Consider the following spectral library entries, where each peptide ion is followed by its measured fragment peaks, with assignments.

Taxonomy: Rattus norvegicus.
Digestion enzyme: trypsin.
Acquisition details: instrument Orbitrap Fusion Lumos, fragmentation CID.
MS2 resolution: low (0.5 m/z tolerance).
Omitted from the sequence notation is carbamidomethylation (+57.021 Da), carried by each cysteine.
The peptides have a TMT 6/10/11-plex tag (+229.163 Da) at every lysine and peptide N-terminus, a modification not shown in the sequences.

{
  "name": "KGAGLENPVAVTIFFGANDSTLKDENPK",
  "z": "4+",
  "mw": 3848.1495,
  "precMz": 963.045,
  "mz": [473.33,508.06,529.45,564.83,565.60,587.28,613.63,663.02,698.77,716.40,745.64,748.16,749.04,776.67,789.66,790.54,798.41,799.18,803.12,831.45,832.54,846.01,846.66,855.27,860.23,861.18,895.46,896.12,923.92,924.65,928.55,929.18,942.22,954.63,989.41,997.89,998.74,1002.47,1003.22,1007.47,1030.90,1045.58,1063.03,1066.80,1071.43,1072.23,1126.86,1127.93,1128.75,1129.69,1140.50,1169.68,1178.52,1179.39,1180.79,1226.30,1228.10,1228.82,1232.03,1233.14,1263.16,1263.80,1264.47,1361.94],
  "RelativeIntensity": [0.08,0.05,0.06,0.15,0.11,0.06,0.16,0.48,0.70,0.08,0.23,0.73,0.08,0.06,0.51,0.14,0.23,0.28,0.09,0.06,0.06,0.26,0.38,0.16,0.13,0.07,0.07,0.15,0.40,0.55,0.24,0.32,0.08,0.10,0.05,0.55,0.14,0.19,0.07,0.06,0.13,0.06,0.12,0.07,1.00,0.30,0.07,0.38,0.22,0.06,0.05,0.07,0.63,0.18,0.09,0.07,0.20,0.12,0.07,0.05,0.12,0.31,0.10,0.13],
  "ann": ["y2","b6++","","b7++","","","b8++","b9++","b10++","y4","y9++","b11++","","","","","b12++","","y10++","y5","","","","b13++","y11++","","y12++","","y13++","","b14++","","","","","y14++","","b15++","","","b16++","","","","y15++","","","y16++","","","","","y17++","","b19++","","y18++","","","","y19++","","",""]
}
Assignment confidence: confident, 99%

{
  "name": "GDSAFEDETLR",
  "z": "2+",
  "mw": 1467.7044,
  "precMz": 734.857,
  "mz": [389.19,401.20,402.19,489.24,500.29,518.22,560.35,562.12,611.79,620.42,629.44,633.28,634.08,636.30,645.16,669.24,670.17,671.18,674.86,676.38,679.48,680.84,685.51,686.65,689.77,694.17,695.02,702.01,702.97,704.65,706.29,707.43,709.90,710.78,711.72,712.73,713.72,714.85,716.15,716.93,718.31,719.53,721.47,722.74,723.56,724.91,725.81,815.40,836.30,851.81,900.78,901.41,951.41,952.43,980.54,1067.46,1080.46,1110.52,1163.46,1181.50,1239.49,1294.65,1311.66,1312.62],
  "RelativeIntensity": [0.03,0.06,0.14,0.03,0.05,0.25,0.04,0.02,0.03,0.02,0.03,0.07,0.02,0.03,0.03,0.06,0.02,0.02,0.05,0.05,0.02,0.11,0.06,0.05,0.03,0.04,0.03,0.11,0.07,0.02,0.02,0.15,0.03,0.05,0.04,0.10,1.00,0.03,0.06,0.11,0.02,0.04,0.02,0.10,0.04,0.04,0.24,0.03,0.11,0.08,0.06,0.12,0.34,0.02,0.03,0.15,0.09,0.03,0.02,0.04,0.02,0.04,0.04,0.06],
  "ann": ["y3","","b2","b3","y4-H2O","y4","b4","","","","","y5","y5 isotope","","","","","","","","a5","","","","","","","","","","","b5","","","","","","","","","","","","","","","precursor-H2O++","","b6","","","","b7","b7 isotope","y8","y9","b8","","b9-H2O","b9","","b10","",""]
}
Assignment confidence: confident, 99%